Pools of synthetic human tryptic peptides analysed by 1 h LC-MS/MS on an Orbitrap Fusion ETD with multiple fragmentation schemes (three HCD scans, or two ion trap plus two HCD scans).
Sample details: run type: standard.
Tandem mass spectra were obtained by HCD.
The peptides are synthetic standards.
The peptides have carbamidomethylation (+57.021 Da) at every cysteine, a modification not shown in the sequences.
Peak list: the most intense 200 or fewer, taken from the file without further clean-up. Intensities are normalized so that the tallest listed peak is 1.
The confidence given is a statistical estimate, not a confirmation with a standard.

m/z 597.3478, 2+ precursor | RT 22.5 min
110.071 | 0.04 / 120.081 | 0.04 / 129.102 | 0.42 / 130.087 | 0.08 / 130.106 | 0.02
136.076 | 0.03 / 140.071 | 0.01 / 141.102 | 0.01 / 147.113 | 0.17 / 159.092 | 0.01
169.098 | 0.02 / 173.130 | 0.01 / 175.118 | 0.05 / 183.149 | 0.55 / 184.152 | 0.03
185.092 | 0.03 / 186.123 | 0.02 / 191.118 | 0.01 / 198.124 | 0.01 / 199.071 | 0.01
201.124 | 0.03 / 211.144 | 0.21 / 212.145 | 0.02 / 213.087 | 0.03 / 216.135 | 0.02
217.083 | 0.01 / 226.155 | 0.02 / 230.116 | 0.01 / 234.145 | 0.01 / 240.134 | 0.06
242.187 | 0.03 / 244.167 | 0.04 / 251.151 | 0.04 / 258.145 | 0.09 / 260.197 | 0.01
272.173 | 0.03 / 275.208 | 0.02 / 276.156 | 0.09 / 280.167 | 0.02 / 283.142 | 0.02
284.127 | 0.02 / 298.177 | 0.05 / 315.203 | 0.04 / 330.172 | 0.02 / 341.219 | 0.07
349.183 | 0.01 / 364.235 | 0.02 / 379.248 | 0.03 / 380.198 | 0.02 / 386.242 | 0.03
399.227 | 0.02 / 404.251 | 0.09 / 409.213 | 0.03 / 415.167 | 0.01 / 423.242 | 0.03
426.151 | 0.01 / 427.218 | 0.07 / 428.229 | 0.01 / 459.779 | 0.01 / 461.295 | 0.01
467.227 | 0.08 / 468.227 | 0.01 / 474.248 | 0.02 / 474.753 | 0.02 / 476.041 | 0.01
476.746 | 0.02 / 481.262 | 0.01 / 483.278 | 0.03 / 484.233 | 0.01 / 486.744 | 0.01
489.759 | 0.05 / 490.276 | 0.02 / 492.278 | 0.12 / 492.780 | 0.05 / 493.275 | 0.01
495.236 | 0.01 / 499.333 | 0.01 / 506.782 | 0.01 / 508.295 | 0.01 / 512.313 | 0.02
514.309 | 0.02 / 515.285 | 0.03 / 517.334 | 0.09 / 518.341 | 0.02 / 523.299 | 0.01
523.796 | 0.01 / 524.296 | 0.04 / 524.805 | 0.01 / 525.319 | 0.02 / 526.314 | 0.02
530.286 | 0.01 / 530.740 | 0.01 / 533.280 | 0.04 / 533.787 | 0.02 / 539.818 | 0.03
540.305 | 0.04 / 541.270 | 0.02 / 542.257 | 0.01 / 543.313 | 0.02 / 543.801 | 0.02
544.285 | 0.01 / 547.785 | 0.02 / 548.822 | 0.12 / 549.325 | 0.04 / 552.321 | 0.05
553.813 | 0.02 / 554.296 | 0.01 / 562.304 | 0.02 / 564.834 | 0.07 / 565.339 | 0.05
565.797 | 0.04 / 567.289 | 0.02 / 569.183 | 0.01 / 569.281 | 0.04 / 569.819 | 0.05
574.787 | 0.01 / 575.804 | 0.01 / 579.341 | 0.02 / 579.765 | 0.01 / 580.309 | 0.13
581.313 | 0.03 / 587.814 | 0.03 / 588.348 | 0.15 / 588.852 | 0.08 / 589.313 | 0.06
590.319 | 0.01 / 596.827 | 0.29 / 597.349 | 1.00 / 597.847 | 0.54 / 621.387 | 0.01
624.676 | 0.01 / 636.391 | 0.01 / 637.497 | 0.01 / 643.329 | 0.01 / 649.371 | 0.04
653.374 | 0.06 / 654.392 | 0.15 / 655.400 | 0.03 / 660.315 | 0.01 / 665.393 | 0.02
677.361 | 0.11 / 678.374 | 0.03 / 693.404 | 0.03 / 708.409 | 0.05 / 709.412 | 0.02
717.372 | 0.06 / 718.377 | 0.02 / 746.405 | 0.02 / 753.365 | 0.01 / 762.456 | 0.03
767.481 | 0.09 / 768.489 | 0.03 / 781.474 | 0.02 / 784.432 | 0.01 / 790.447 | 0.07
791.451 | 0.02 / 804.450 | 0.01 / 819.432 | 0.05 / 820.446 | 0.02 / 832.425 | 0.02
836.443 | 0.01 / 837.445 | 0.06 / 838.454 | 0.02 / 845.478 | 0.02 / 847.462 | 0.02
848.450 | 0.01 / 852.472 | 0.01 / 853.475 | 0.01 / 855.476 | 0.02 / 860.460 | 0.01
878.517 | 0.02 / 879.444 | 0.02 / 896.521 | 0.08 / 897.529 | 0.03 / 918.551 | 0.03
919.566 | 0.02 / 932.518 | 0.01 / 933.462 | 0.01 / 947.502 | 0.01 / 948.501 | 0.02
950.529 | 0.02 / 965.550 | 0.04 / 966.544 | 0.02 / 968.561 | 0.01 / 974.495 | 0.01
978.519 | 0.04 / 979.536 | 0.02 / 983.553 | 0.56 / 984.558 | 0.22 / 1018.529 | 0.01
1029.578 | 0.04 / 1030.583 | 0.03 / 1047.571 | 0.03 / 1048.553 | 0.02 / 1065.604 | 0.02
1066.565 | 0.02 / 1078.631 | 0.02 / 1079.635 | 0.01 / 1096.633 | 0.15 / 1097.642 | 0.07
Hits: {"PLSELHLKEK": "99%"}
Monoisotopic mass: 1192.6816 Da
Mass error: -0.4 ppm
Intensity explained: 66%
Bond coverage: 9 of 9
Precursor neutral mass: 1192.681 Da
Order not fixed by the main ion series: none
Explained peaks: 110.071 = H immonium, 129.102 = y(1)-H2O, 130.087 = y(1)-NH3, 130.106 = y(1)-H2O iso1, 147.113 = y(1), 173.130 = internal-LS-CO, 183.149 = a(2), 184.152 = a(2) iso1, 199.071 = internal-SE-H2O, 201.124 = internal-LS, 211.144 = b(2), 212.145 = b(2) iso1, 217.083 = internal-SE, 242.187 = internal-LK, 251.151 = internal-LH, 258.145 = y(2)-H2O, 276.156 = y(2), 280.167 = b(3)-H2O, 298.177 = b(3), 364.235 = internal-LHL, 379.248 = internal-HLK, 386.242 = y(3)-H2O, 404.251 = y(3), 409.213 = b(4)-H2O, 427.218 = b(4), 459.779 = b(8)^2+, 467.227 = internal-SELH, 468.227 = internal-SELH iso1, 483.278 = y(8)-H2O^2+, 492.278 = y(8)^2+, 492.780 = y(8)^2+ iso1, 493.275 = internal-ELHL, 515.285 = b(9)-H2O^2+, 517.334 = y(4), 518.341 = y(4) iso1, 524.296 = b(9)^2+, 539.818 = y(9)-H2O^2+, 540.305 = b(5), 548.822 = y(9)^2+, 549.325 = y(9)^2+ iso1, 588.348 = p-H2O^2+, 588.852 = p-H2O^2+ iso1, 597.349 = p^2+, 597.847 = p^2+ iso1, 649.371 = a(6), 654.392 = y(5), 655.400 = y(5) iso1, 677.361 = b(6), 762.456 = a(7), 767.481 = y(6), 768.489 = y(6) iso1, 790.447 = b(7), 791.451 = b(7) iso1, 878.517 = y(7)-H2O, 896.521 = y(7), 897.529 = y(7) iso1, 918.551 = b(8), 965.550 = y(8)-H2O, 983.553 = y(8), 984.558 = y(8) iso1, 1029.578 = b(9)-H2O, 1030.583 = b(9)-H2O iso1, 1078.631 = y(9)-H2O, 1079.635 = y(9)-H2O iso1, 1096.633 = y(9), 1097.642 = y(9) iso1